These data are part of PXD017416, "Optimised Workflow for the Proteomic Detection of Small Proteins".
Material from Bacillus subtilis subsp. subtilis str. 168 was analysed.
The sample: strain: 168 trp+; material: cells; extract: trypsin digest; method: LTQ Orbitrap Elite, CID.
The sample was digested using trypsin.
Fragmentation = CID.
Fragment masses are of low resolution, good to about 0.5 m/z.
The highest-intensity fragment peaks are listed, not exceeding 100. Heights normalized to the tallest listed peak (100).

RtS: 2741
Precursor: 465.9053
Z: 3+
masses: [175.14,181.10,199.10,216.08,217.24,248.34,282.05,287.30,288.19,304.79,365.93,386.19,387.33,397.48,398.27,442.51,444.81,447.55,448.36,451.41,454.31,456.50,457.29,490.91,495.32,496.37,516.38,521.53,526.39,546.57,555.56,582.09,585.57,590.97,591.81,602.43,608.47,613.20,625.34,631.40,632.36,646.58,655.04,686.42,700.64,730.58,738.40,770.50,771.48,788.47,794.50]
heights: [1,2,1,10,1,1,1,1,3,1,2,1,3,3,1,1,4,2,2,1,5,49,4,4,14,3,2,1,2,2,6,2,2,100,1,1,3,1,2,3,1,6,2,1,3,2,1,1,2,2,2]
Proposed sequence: SQAESVWLPNHK (prob. 99%)
Share of listed intensity explained: 51% | Cleavages seen: 5 of 11 | Protein match: Pyruvate dehydrogenase E1 component subunit beta (pdhB, P21882) | Residues: 302-313 | Precursor neutral mass: 1394.694 Da | Stretches of unproven order: S1-Q2, E4-V6, P9-K12
Assigned peaks: 495.32 y4, 608.47 y5, 794.50 y6, 555.56 y9^2, 590.97 y10^2, 216.08 b2, 788.47 b7, 496.37 y4+i